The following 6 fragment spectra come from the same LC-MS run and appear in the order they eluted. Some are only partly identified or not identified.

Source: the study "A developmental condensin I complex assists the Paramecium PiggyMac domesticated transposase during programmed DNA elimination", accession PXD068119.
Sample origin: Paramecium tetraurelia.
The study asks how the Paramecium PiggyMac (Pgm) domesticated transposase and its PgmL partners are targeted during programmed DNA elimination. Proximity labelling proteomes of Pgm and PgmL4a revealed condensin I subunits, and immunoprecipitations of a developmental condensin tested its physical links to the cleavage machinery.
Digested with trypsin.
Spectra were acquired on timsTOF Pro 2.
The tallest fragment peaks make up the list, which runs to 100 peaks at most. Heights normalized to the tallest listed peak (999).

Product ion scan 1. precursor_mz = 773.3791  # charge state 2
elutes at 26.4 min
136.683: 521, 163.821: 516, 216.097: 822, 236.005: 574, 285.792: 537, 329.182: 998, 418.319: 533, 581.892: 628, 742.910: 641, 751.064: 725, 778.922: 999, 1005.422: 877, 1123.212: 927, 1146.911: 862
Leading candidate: TNILVDNQNSDGQK (60%)
Peak assignments: 329.182 -> b3, 1005.422 -> y9, 216.097 -> b2

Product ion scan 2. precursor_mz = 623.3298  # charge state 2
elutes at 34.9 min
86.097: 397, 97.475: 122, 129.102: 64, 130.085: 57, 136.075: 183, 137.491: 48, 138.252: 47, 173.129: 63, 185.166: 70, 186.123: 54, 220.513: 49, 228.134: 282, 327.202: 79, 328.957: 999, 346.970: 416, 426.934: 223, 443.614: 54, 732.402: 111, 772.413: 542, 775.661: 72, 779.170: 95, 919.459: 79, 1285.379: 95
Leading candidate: LNVM[+15.9949]PSAQELK (75%)
Peak assignments: 772.413 -> y7, 86.097 -> L/I immonium, 228.134 -> b2, 919.459 -> y8, 327.202 -> b3, 129.102 -> y1-H2O, 130.085 -> y1-NH3

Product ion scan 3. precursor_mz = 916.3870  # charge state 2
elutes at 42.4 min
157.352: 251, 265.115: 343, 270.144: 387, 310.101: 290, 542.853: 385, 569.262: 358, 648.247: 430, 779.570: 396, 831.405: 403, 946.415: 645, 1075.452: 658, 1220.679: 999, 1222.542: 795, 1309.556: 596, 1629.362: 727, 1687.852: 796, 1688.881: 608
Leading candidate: EYTESFEDDENQGIR (90%)
Intensity explained: 38%; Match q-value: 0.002
Peak assignments: 1222.542 -> y10, 1075.452 -> y9, 946.415 -> y8, 1309.556 -> y11, 831.405 -> y7, 265.115 -> a2

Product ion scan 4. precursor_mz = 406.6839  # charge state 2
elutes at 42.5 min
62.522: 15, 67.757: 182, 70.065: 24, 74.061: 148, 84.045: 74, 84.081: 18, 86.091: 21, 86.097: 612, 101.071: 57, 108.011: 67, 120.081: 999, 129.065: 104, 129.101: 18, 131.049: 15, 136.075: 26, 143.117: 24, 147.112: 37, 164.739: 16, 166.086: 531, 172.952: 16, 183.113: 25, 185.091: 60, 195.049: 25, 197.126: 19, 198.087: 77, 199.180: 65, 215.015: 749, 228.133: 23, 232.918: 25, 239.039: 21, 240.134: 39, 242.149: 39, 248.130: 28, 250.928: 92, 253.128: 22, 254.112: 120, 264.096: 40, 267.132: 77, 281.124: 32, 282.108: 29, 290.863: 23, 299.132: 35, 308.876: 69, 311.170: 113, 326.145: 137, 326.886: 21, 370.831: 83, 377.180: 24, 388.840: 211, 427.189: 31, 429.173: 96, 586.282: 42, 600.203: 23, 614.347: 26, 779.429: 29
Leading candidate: unidentified

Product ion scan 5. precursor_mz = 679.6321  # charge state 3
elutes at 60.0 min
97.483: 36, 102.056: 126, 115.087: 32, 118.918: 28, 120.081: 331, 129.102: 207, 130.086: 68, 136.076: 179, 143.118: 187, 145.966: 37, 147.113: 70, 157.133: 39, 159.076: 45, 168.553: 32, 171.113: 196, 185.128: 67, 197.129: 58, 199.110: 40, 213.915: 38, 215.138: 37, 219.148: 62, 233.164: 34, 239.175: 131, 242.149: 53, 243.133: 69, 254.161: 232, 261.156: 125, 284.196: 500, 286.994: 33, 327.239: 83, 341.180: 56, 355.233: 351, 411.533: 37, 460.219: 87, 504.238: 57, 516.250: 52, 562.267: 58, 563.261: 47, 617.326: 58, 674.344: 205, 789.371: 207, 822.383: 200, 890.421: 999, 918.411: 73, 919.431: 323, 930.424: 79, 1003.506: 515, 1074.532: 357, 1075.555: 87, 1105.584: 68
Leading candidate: no confident match
Seems to contain ions of: GLLAITDGLNENK, charge 2, m/z 679.37; its peaks: 147.113 -> y1, 171.113 -> b2, 261.156 -> y2, 284.196 -> b3, 355.233 -> b4, 504.238 -> y4, 617.326 -> y5, 674.344 -> y6, 789.371 -> y7, 890.421 -> y8, 1003.506 -> y9

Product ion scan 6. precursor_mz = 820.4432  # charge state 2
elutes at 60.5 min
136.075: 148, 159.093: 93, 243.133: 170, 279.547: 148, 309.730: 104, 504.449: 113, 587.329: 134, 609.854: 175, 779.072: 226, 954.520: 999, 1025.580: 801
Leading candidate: IEATAEPDIITIEPK (60%)
Peak assignments: 1025.580 -> y9, 243.133 -> b2, 587.329 -> y5